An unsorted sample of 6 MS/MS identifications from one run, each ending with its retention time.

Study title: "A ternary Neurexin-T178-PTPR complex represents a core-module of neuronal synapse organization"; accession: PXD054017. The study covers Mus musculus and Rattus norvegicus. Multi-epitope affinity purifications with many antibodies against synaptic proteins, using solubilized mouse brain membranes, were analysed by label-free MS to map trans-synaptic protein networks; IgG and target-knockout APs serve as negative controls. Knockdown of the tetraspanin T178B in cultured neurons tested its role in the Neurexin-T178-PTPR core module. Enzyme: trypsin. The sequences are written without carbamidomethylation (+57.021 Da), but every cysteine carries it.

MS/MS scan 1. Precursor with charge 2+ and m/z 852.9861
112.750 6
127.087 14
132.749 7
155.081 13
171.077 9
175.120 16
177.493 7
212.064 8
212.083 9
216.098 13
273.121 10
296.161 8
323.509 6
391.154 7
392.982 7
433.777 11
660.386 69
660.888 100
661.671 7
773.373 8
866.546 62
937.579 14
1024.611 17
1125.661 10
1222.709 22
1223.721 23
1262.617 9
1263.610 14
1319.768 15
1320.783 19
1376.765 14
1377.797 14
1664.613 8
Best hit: SGALGPPTSAPPTLALVR (0.99)
Assigned peaks: 127.087: internal-GP-CO | 155.081: internal-GP | 175.120: y(1) | 216.098: b(3) | 296.161: internal-PPT | 660.386: y(13) 2+ | 660.888: y(13) 2+ isotope | 866.546: y(8) | 937.579: y(9) | 1024.611: y(10) | 1125.661: y(11) | 1222.709: y(12) | 1223.721: y(12) isotope | 1319.768: y(13)
Elution time: 57.6 minutes

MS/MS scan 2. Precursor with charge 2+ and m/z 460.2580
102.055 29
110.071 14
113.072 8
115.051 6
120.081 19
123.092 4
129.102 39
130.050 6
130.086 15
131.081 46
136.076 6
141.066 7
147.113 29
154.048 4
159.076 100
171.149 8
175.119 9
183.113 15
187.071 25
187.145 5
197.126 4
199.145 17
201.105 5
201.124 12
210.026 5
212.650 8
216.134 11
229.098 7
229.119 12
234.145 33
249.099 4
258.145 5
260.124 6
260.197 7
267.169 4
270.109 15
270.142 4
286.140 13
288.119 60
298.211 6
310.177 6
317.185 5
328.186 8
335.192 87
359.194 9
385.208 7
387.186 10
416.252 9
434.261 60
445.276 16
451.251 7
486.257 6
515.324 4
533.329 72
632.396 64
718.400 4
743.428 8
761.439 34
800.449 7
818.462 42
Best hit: TGEVVVTSK (0.99)
Assigned peaks: 102.055: imm. E | 129.102: y(1)-H2O | 130.086: y(1)-NH3 | 131.081: a(2) | 141.066: b(2)-H2O | 147.113: y(1) | 159.076: b(2) | 171.149: internal-VV-CO | 183.113: internal-VT-H2O | 187.071: internal-GE | 199.145: internal-VV | 201.124: internal-VT | 216.134: y(2)-H2O | 229.119: internal-EV | 234.145: y(2) | 260.124: a(3) | 267.169: y(5) 2+ | 270.109: b(3)-H2O | 286.140: internal-GEV | 288.119: b(3) | 298.211: internal-VVV | 310.177: internal-EVV-H2O | 317.185: y(3)-H2O | 328.186: internal-EVV | 335.192: y(3) | 359.194: a(4) | 385.208: internal-GEVV | 387.186: b(4) | 416.252: y(4)-H2O | 434.261: y(4) | 451.251: prec-H2O 2+ | 486.257: b(5) | 515.324: y(5)-H2O | 533.329: y(5) | 632.396: y(6) | 743.428: y(7)-H2O | 761.439: y(7) | 800.449: y(8)-H2O | 818.462: y(8)
Elution time: 21.6 minutes

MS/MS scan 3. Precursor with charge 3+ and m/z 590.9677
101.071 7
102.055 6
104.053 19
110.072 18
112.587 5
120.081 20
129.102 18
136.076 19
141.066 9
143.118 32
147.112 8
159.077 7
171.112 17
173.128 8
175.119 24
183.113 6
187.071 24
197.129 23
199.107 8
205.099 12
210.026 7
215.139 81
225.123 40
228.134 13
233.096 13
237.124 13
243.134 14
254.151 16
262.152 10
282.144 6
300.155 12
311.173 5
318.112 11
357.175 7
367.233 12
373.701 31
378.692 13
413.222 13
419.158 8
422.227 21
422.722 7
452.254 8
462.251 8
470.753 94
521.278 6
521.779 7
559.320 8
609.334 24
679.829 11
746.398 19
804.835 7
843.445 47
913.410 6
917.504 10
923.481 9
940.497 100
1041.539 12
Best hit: ELGLGEMTPPHGTLYR (0.99)
Assigned peaks: 102.055: a(1) | 104.053: imm. M | 110.072: imm. H | 136.076: imm. Y | 141.066: internal-GT-H2O | 143.118: internal-LG-CO | 159.077: internal-GT | 171.112: internal-LG | 175.119: y(1) | 187.071: internal-GE | 199.107: internal-TP | 205.099: internal-MT-CO | 215.139: a(2) | 225.123: b(2)-H2O | 228.134: internal-GLG | 233.096: internal-MT | 243.134: b(2) | 282.144: b(3)-H2O | 300.155: b(3) | 318.112: internal-GEM | 357.175: internal-GLGE | 373.701: y(6) 2+ | 413.222: y(7)-H2O 2+ | 419.158: internal-GEMT | 422.227: y(7) 2+ | 452.254: b(5)-H2O | 470.753: y(8) 2+ | 521.278: y(9) 2+ | 521.779: y(9) 2+ isotope | 609.334: y(5) | 679.829: y(12) 2+ | 746.398: y(6) | 843.445: y(7) | 923.481: y(8)-NH3 | 940.497: y(8) | 1041.539: y(9)
Elution time: 53.6 minutes

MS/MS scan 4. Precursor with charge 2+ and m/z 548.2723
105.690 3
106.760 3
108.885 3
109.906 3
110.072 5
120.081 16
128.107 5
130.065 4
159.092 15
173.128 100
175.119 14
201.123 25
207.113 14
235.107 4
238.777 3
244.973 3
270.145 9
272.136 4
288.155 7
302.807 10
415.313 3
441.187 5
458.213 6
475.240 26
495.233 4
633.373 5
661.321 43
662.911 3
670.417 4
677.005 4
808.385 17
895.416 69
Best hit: SLSFWWNR (0.99)
Assigned peaks: 120.081: imm. F | 159.092: imm. W | 173.128: a(2) | 175.119: y(1) | 201.123: b(2) | 207.113: internal-SF-CO | 235.107: internal-SF | 270.145: b(3)-H2O | 272.136: y(2)-NH3 | 288.155: b(3) | 458.213: y(3)-NH3 | 475.240: y(3) | 661.321: y(4) | 808.385: y(5) | 895.416: y(6)
Elution time: 66.6 minutes

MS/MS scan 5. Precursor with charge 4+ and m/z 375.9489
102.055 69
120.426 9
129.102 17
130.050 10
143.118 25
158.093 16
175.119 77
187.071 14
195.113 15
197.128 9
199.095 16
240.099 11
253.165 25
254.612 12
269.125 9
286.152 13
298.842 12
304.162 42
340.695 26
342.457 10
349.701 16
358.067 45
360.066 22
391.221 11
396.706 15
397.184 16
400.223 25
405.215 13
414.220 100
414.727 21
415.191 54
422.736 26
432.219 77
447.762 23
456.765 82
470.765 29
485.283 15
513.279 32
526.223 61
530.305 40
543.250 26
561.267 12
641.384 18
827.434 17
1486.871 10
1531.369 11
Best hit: IRNEKGEIEQER (0.99)
Assigned peaks: 102.055: imm. E | 158.093: y(1)-NH3 | 175.119: y(1) | 187.071: internal-GE | 253.165: b(2)-NH3 | 286.152: y(2)-H2O | 304.162: y(2) | 340.695: b(6)-H2O 2+ | 349.701: b(6) 2+ | 405.215: b(7)-H2O 2+ | 414.220: b(7) 2+ | 415.191: y(3)-NH3 | 432.219: y(3) | 470.765: b(8) 2+ | 485.283: a(4) | 513.279: b(4) | 543.250: y(4)-H2O | 561.267: y(4) | 827.434: b(7)
Elution time: 17.6 minutes

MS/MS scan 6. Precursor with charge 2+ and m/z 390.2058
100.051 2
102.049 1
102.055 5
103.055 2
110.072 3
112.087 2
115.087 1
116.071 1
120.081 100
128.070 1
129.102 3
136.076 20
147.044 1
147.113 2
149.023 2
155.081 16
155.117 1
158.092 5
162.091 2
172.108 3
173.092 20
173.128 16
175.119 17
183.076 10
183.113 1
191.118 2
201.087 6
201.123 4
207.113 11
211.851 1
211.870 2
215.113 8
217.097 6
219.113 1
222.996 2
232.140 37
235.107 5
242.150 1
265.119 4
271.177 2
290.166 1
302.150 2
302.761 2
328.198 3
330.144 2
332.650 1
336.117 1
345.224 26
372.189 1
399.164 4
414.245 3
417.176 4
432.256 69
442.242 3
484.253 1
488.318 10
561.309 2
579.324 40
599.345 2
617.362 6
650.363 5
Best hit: EAFSIGR (0.99)
Assigned peaks: 102.055: a(1) | 112.087: imm. R-NH3 | 120.081: imm. F | 158.092: y(1)-NH3 | 173.092: a(2) | 173.128: internal-SI-CO | 175.119: y(1) | 183.076: b(2)-H2O | 183.113: internal-SI-H2O | 191.118: internal-AF-CO | 201.087: b(2) | 201.123: internal-SI | 207.113: internal-FS-CO | 215.113: y(2)-NH3 | 217.097: internal-FS-H2O | 219.113: internal-AF | 232.140: y(2) | 235.107: internal-FS | 290.166: y(5) 2+ | 328.198: y(3)-NH3 | 330.144: b(3)-H2O | 345.224: y(3) | 414.245: y(4)-H2O | 417.176: b(4)-H2O | 432.256: y(4) | 561.309: y(5)-H2O | 579.324: y(5) | 650.363: y(6)
Elution time: 37.0 minutes